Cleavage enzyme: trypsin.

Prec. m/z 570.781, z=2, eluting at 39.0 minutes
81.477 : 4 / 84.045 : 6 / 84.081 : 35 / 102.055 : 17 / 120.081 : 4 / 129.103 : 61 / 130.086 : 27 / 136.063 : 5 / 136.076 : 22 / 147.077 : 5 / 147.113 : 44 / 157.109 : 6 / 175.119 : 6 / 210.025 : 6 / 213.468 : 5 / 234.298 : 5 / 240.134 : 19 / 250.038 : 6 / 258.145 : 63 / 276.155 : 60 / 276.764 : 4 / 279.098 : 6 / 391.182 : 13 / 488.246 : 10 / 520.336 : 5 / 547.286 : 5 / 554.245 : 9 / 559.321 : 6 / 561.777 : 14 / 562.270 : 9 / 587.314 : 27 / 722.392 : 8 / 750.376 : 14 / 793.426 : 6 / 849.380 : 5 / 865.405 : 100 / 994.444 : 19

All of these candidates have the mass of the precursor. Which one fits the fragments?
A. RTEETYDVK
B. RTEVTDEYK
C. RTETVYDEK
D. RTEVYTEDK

The answer is C.

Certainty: confident
Identified fragments: immonium E-H2O = 84.045, immonium K-NH3 = 84.081, immonium E = 102.055, y1-H2O = 129.103, y1-NH3 = 130.086, immonium Y = 136.076, y1 = 147.113, y2-H2O = 258.145, y2 = 276.155, YD internal = 279.098, y3 = 391.182, b4 = 488.246, y4 = 554.245, a5 = 559.321, precursor-H2O++ = 561.777, precursor-NH3++ = 562.270, b5 = 587.314, b6 = 750.376, b7 = 865.405, b8 = 994.444